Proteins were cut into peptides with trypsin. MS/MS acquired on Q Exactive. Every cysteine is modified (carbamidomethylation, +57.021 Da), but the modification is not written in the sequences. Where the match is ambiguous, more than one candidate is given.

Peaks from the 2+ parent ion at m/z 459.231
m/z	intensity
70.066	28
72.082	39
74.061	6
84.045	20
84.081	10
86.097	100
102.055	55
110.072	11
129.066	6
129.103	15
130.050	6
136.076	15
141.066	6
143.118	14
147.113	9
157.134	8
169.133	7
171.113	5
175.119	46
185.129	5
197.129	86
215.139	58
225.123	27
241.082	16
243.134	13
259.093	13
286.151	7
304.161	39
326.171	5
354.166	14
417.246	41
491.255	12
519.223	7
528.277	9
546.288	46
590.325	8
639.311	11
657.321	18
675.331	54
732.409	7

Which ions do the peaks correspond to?
175.119 is y1, 304.161 is y2, 417.246 is y3, 546.288 is y4, 675.331 is y5, 243.134 is b2, 286.151 is y2-H2O, 528.277 is y4-H2O, 657.321 is y5-H2O, 225.123 is b2-H2O, 354.166 is b3-H2O, 102.055 is a1, 215.139 is a2, 241.082 is internal EE-H2O, 259.093 is internal EE, 84.045 is E-H2O immonium, 86.097 is L/I immonium

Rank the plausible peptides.
ELEEIER, high / ELEELER, very low
Mass alone cannot separate the I and L versions.

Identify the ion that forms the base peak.
m/z 86.097 = L/I immonium; the immonium ion of leucine or isoleucine.